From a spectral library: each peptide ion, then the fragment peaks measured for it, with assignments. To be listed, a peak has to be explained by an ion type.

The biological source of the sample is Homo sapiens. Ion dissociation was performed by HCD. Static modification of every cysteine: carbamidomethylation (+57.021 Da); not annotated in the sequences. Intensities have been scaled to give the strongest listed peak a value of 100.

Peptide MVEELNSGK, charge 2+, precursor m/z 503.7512
x=129.1041, y=11, label=y1-H2O
x=130.0880, y=3, label=y1-NH3
x=147.1151, y=3, label=y1
x=201.1271, y=2, label=int. VE-CO
x=203.1239, y=100, label=a2
x=229.1205, y=3, label=int. VE
x=231.1194, y=21, label=b2
x=291.1703, y=14, label=y3
x=405.2137, y=18, label=y4
x=518.2998, y=13, label=y5
x=629.3302, y=3, label=y6-H2O
x=647.3398, y=23, label=y6
x=758.3839, y=17, label=y7-H2O
x=776.3882, y=82, label=y7
x=875.4595, y=17, label=y8
How sure: confident

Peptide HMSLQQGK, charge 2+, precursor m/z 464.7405
x=110.0724, y=100, label=Imm-H
x=129.1032, y=31, label=y1-H2O
x=130.0872, y=12, label=y1-NH3
x=147.1140, y=12, label=y1
x=173.1298, y=7, label=int. SL-CO
x=186.0892, y=2, label=int. QG
x=186.1250, y=8, label=y2-H2O
x=187.1088, y=3, label=y2-NH3
x=201.1253, y=2, label=int. SL
x=204.1359, y=20, label=y2
x=219.0808, y=2, label=int. MS
x=241.1145, y=11, label=a2
x=242.1514, y=3, label=int. LQ
x=257.1255, y=6, label=int. QQ
x=269.1086, y=74, label=b2
x=299.1446, y=2, label=b5^2
x=314.1846, y=15, label=y3-H2O
x=315.1679, y=26, label=y3-NH3
x=329.1844, y=3, label=int. SLQ
x=332.1965, y=18, label=y3
x=338.1310, y=6, label=b3-H2O
x=356.1404, y=9, label=b3
x=442.2427, y=8, label=y4-H2O
x=443.2278, y=17, label=y4-NH3
x=451.2153, y=11, label=b4-H2O
x=455.7340, y=8, label=p-H2O^2
x=460.2552, y=3, label=y4
x=469.2240, y=10, label=b4
x=573.3412, y=7, label=y5
x=579.2744, y=3, label=b5-H2O
x=597.2875, y=13, label=b5
x=642.3616, y=2, label=y6-H2O
x=643.3450, y=3, label=y6-NH3
x=660.3730, y=57, label=y6
x=774.3856, y=2, label=y7-NH3
x=791.4131, y=34, label=y7
How sure: confident